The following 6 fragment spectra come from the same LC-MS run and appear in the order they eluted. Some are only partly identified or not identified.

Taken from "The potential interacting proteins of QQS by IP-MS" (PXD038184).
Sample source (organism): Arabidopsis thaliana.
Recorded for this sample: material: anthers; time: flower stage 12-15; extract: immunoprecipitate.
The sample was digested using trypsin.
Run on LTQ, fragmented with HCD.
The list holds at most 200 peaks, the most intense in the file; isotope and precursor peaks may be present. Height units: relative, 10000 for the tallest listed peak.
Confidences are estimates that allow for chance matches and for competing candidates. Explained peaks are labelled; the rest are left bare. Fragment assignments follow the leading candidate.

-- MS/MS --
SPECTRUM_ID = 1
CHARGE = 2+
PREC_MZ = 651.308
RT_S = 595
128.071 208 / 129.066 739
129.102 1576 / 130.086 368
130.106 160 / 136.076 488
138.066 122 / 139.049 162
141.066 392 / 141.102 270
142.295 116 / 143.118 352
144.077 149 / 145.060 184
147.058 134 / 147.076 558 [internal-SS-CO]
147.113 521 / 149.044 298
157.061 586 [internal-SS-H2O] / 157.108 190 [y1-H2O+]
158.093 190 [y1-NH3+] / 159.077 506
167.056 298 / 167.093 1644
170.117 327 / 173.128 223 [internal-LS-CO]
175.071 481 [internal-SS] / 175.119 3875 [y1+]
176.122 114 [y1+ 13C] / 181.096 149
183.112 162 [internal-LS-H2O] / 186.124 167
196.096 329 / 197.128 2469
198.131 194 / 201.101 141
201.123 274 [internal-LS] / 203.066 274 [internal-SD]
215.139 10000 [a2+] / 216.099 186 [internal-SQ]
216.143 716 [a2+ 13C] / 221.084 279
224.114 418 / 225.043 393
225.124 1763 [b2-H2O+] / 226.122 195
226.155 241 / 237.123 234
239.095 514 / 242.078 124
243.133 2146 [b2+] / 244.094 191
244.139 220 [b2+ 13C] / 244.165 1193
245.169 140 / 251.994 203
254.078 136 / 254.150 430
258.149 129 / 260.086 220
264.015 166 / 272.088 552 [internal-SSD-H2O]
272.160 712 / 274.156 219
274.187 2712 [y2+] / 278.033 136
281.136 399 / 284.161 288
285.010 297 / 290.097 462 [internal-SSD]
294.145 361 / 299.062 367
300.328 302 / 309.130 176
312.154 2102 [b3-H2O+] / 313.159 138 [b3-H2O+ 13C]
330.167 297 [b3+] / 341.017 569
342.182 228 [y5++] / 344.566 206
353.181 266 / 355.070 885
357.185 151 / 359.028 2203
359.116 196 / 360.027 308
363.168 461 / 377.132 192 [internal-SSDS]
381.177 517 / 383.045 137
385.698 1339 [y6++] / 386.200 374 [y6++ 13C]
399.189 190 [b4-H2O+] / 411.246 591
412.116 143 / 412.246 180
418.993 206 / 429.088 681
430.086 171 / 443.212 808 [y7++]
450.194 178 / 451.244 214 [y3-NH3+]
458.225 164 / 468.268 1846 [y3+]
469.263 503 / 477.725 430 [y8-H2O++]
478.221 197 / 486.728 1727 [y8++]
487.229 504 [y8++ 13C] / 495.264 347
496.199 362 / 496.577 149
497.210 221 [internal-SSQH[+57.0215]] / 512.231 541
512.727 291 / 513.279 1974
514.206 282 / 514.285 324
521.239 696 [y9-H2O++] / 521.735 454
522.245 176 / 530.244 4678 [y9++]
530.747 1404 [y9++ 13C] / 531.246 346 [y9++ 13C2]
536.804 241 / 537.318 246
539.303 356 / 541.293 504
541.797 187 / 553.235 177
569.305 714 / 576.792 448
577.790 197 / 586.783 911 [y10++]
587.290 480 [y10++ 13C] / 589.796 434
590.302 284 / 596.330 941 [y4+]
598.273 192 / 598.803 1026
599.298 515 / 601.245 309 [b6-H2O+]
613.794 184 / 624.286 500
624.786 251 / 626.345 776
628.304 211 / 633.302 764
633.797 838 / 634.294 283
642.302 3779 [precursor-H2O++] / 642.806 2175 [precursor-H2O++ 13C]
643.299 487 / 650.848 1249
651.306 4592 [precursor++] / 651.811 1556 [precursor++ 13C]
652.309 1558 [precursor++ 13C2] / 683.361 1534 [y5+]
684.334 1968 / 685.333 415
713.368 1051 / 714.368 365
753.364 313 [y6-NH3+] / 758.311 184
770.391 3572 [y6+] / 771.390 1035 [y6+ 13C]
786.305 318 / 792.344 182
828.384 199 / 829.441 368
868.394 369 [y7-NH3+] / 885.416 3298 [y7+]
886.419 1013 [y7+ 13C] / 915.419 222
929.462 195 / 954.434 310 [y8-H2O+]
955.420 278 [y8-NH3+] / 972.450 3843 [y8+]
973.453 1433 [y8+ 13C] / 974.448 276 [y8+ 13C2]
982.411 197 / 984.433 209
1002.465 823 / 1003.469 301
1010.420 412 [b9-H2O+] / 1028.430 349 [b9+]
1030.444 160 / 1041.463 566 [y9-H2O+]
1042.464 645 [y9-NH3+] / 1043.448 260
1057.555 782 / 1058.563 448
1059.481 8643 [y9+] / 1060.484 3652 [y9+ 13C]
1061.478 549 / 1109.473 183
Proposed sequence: ELSSDSSQH[+57.0215]VR (confidence 75%)
Precursor neutral mass: 1300.601 Da

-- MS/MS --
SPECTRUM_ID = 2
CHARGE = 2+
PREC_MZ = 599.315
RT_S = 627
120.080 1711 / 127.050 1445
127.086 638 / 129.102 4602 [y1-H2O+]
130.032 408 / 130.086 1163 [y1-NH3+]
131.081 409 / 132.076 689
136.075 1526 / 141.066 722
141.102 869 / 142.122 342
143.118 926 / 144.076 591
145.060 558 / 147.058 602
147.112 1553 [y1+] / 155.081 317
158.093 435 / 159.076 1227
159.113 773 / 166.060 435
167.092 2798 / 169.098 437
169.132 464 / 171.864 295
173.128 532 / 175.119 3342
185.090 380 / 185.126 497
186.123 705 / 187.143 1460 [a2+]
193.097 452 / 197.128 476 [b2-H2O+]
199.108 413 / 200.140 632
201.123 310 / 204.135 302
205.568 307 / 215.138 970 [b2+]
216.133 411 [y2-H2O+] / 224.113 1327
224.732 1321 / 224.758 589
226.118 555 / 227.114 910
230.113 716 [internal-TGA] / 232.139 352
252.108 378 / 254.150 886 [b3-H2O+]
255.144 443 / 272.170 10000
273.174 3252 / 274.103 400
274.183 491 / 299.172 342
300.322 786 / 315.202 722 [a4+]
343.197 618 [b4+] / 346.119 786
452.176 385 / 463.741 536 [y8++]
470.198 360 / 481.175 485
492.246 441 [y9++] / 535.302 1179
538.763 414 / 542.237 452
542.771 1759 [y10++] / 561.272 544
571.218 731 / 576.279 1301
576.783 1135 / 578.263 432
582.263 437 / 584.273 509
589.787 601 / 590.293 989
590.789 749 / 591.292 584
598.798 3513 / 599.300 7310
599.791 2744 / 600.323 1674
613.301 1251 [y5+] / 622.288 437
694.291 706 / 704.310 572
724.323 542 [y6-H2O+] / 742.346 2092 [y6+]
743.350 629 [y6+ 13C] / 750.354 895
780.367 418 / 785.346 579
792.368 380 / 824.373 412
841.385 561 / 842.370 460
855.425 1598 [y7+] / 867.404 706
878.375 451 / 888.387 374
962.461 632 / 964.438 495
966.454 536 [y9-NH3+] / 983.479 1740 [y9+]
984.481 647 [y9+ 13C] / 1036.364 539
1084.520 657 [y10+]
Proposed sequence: LTGAIEGH[+57.0215]QSK (confidence 70%)
Precursor neutral mass: 1196.615 Da

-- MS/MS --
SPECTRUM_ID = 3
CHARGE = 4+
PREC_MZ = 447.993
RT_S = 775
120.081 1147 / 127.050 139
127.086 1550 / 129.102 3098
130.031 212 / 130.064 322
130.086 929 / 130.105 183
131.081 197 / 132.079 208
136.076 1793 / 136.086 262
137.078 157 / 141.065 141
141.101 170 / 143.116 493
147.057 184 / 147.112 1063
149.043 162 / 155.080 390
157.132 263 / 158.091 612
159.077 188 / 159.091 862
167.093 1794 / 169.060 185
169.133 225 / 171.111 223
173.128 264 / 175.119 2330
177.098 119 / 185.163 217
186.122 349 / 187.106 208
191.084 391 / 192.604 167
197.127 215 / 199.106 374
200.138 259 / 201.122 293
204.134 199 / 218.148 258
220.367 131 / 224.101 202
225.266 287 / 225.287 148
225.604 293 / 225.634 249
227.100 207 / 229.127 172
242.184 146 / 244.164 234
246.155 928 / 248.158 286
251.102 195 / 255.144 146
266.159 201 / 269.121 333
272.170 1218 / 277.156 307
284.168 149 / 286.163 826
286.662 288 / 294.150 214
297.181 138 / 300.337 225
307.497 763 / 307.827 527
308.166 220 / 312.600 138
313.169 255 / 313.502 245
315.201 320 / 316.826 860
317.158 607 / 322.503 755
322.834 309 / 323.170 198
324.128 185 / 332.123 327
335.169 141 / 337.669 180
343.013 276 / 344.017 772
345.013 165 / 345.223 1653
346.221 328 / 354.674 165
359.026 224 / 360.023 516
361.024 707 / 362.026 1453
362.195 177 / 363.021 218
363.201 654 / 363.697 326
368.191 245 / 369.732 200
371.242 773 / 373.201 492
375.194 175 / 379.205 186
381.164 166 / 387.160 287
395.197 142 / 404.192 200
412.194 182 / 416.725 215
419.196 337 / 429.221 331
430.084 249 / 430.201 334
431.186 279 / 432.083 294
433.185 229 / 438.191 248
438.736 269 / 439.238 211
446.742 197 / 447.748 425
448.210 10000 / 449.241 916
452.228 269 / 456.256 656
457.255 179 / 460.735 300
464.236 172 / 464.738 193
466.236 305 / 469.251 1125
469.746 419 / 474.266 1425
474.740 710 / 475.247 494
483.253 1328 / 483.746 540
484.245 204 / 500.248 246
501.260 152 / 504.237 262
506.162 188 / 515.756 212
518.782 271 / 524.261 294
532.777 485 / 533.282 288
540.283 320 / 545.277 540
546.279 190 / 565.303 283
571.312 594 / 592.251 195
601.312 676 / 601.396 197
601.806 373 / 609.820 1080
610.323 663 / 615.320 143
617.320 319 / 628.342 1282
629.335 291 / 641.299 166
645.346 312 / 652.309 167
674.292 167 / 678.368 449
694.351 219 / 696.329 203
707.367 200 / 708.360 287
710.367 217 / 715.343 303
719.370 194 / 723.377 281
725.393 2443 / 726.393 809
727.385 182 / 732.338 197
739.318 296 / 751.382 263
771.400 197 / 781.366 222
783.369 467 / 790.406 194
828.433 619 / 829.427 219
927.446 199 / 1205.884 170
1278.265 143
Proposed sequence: unidentified
Precursor neutral mass: 1787.943 Da

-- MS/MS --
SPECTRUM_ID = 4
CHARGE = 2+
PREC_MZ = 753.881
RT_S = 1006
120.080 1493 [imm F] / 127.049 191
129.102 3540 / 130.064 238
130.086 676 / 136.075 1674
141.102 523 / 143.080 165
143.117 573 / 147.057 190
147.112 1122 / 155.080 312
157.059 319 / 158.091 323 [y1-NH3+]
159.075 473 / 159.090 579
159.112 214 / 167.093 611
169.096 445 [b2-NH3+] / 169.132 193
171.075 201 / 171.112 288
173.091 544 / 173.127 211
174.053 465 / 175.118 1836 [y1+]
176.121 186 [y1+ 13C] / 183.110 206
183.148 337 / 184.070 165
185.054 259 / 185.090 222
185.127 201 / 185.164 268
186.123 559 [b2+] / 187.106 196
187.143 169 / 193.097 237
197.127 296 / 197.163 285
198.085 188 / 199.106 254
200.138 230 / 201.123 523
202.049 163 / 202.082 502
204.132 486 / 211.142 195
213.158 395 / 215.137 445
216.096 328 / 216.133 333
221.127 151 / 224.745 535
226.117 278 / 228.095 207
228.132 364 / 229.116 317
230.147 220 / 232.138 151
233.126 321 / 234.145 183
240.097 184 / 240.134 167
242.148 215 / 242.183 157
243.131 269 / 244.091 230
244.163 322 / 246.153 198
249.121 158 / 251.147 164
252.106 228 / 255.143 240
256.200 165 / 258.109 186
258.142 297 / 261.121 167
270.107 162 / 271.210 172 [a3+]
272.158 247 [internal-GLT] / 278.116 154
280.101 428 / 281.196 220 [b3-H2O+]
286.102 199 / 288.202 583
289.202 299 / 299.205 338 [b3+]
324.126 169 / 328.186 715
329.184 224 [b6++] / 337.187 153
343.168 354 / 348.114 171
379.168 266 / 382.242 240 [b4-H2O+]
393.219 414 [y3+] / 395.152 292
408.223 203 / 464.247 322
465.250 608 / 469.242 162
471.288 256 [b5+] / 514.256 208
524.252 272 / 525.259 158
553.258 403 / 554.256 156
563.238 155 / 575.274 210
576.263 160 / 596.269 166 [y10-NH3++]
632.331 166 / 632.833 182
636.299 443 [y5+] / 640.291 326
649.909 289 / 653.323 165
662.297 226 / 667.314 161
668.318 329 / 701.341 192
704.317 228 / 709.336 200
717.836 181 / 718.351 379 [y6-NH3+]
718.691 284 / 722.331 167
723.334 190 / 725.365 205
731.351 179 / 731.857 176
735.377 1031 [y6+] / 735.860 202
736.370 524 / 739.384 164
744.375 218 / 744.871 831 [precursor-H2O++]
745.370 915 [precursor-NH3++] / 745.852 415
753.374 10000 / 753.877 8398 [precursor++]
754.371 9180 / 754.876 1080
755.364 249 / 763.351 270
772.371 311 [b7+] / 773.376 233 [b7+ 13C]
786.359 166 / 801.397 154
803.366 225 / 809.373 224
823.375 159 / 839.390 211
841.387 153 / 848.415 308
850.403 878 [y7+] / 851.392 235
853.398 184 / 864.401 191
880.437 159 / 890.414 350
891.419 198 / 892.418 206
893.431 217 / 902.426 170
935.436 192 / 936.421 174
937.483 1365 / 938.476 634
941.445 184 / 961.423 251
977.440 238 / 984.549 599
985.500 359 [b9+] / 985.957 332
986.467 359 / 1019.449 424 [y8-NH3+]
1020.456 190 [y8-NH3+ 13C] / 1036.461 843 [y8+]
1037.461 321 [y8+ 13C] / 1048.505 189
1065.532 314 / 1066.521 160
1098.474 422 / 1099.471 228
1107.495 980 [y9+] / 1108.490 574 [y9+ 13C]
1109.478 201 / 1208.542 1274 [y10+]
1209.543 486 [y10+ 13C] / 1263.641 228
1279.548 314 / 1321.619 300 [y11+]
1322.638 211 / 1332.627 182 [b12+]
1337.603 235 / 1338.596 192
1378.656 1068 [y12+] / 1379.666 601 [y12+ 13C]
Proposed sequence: KGLTAE[+57.0215]DVNEAFR (confidence 70%)
Precursor neutral mass: 1505.747 Da

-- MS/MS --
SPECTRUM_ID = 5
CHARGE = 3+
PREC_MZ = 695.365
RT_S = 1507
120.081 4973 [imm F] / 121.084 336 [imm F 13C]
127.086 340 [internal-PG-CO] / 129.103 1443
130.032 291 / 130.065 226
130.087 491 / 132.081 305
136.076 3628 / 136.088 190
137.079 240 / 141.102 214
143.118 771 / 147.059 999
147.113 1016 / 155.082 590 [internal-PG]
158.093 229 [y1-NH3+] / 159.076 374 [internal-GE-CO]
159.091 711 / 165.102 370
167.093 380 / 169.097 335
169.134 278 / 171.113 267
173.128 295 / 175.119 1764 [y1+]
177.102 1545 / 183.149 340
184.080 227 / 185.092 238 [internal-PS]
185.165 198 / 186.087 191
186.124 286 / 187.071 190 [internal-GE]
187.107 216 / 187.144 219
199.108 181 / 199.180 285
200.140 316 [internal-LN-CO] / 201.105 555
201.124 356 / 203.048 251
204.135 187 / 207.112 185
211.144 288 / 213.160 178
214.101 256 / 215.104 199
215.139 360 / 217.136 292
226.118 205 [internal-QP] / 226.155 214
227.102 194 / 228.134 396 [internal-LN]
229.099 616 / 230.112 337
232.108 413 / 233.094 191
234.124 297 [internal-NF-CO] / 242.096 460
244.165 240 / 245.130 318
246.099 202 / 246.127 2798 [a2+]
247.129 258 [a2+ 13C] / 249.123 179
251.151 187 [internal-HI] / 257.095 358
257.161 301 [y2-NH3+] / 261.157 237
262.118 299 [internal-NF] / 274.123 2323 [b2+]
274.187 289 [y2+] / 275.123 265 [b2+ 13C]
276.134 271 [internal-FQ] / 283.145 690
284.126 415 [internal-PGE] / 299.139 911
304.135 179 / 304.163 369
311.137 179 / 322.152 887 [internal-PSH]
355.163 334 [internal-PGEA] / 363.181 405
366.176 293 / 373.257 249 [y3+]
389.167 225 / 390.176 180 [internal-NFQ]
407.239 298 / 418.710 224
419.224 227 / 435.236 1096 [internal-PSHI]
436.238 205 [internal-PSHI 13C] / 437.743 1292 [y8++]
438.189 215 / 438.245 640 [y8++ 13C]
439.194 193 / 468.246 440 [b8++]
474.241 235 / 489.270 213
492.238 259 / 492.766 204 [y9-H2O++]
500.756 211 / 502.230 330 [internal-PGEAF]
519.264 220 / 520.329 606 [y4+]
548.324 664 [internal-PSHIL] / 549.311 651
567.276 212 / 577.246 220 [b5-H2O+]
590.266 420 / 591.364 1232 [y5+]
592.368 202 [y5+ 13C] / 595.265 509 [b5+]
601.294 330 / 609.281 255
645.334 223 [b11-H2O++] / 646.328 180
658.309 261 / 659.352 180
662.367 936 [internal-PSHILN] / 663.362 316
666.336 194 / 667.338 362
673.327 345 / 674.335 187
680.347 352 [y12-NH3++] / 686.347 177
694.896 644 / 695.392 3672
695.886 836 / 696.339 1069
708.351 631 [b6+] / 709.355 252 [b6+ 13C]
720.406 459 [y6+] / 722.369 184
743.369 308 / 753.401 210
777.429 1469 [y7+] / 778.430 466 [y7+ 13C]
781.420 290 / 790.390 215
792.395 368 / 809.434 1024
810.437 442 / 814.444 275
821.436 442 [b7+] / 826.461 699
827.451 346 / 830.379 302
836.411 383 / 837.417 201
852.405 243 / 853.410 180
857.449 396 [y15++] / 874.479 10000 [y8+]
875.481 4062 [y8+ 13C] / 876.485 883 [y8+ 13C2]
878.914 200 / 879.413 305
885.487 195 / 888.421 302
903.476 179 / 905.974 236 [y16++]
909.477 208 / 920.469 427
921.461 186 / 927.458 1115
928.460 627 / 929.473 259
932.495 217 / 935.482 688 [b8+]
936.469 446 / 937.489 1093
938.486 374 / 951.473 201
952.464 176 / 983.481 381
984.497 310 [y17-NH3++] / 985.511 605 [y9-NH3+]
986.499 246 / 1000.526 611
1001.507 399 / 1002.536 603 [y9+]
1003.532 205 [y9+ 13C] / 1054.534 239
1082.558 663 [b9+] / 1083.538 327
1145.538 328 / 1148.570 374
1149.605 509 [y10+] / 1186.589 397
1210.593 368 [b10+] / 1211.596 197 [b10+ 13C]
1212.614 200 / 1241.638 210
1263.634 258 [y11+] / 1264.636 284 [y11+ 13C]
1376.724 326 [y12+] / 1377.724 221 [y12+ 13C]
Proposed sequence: VC[+71.0371]PSHILNFQPGEAFVVR (confidence 75%)
Precursor neutral mass: 2083.073 Da

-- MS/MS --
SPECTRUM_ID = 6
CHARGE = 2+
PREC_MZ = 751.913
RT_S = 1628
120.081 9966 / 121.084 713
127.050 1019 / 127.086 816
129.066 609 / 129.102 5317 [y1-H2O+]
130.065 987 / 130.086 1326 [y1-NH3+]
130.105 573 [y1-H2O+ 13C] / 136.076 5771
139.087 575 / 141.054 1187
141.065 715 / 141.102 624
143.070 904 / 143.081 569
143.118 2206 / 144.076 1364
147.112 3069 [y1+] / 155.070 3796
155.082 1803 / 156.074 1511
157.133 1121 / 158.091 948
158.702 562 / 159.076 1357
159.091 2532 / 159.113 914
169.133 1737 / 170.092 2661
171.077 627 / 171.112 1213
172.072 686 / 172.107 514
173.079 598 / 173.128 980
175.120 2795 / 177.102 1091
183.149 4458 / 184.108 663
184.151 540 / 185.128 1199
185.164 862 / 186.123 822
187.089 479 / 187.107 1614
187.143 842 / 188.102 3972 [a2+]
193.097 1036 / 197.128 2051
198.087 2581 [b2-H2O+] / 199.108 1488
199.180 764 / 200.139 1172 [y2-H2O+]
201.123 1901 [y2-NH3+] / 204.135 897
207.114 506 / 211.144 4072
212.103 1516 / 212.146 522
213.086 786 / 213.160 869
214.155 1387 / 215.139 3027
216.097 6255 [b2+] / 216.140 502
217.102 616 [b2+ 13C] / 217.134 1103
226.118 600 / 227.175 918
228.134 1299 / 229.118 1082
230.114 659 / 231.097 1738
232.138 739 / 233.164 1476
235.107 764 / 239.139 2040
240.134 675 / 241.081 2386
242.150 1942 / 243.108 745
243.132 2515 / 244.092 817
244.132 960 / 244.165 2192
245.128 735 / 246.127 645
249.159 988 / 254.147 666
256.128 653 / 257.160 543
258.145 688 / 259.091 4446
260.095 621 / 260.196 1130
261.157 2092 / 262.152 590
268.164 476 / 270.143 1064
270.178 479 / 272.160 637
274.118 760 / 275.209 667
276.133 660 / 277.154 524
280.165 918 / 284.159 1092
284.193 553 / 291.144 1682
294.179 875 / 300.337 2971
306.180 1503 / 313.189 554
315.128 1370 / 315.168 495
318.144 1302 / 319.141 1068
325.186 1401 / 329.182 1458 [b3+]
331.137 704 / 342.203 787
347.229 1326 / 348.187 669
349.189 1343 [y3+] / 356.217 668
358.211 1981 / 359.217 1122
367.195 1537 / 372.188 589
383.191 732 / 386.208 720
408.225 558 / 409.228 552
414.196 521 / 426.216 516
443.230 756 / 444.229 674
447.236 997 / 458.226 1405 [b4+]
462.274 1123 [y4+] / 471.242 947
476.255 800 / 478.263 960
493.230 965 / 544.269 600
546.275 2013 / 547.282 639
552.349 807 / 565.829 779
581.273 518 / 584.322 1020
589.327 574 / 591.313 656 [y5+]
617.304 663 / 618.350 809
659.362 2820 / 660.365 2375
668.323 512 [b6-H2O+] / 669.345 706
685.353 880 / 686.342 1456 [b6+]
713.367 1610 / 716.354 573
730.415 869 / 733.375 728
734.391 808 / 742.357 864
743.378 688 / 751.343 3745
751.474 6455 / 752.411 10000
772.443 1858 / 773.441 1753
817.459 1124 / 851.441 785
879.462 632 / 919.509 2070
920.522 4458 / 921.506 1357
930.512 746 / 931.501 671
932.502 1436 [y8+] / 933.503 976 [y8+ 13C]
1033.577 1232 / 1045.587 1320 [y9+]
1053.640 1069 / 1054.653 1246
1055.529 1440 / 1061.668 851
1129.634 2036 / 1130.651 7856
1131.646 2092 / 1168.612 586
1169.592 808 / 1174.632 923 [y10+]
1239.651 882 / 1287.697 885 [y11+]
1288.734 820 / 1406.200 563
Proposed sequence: [+57.0215]-SALELDLLEIMAK (confidence 75%)
Precursor neutral mass: 1501.811 Da